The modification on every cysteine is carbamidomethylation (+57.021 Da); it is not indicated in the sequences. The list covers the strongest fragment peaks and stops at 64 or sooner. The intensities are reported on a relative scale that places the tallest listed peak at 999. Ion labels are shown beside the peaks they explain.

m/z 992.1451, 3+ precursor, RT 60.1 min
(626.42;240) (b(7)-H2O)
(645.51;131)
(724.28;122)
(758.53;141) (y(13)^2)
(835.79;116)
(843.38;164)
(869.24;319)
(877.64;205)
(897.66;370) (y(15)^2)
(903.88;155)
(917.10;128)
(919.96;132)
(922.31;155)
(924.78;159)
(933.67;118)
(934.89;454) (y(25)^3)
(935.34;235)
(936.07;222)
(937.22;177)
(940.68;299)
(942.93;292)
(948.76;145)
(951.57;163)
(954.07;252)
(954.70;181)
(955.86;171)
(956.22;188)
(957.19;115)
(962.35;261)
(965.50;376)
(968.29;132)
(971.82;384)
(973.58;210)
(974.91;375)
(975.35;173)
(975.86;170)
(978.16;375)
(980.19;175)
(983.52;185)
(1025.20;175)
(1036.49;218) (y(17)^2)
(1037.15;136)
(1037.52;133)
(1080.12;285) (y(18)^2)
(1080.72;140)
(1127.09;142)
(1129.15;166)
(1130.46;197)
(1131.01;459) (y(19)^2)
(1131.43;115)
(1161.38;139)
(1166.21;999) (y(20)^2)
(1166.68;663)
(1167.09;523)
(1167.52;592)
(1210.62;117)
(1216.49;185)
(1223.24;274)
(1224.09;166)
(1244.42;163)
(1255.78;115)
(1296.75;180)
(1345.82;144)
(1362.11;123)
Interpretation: TAGGPFIATSYDYDAPLDEYGLERQPK
Assignment confidence: 0.90
Explained intensity: 21%
Cleavages seen: 7 of 26
Neutral mass: 2973.413 Da

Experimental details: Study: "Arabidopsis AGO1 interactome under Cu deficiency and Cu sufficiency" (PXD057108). The sample material stems from Arabidopsis thaliana. Experimental condition: strain: Col-0; material: seedlings; time: 12 days growth; extract: Strep-Tactin affinity purification of TST-AGO1 complexes. The sample was digested using trypsin. Tandem mass spectra were obtained on Orbitrap Fusion by means of CID fragmentation. Fragments were measured at unit resolution, so match them within 0.5 m/z.